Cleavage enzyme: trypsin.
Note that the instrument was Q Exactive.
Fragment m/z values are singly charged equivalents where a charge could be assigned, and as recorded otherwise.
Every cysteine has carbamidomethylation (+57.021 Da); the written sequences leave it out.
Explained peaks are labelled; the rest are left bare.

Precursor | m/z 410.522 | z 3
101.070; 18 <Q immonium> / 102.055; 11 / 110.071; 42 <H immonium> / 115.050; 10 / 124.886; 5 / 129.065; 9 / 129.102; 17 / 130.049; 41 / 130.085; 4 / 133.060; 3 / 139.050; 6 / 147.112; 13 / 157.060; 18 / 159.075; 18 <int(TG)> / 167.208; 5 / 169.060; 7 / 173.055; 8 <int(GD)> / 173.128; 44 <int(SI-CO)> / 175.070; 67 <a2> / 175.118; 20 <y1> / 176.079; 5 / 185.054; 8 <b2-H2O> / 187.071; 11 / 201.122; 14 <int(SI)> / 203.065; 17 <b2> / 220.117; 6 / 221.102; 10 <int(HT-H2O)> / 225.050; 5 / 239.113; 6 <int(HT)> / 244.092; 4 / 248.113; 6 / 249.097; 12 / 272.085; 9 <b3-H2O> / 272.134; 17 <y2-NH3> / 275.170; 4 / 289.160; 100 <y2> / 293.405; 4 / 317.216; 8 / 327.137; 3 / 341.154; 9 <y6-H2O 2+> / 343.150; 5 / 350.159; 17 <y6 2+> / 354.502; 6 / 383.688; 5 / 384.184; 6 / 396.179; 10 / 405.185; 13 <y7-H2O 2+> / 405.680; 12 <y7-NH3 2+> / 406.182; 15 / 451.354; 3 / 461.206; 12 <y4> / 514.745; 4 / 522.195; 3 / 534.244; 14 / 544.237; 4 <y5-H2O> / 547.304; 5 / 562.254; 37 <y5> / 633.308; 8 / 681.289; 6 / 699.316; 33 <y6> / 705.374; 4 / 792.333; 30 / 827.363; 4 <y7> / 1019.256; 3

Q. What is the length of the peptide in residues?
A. Peptide length = 11 residues.

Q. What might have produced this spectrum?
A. DSSIQHTGDNR, probability 99%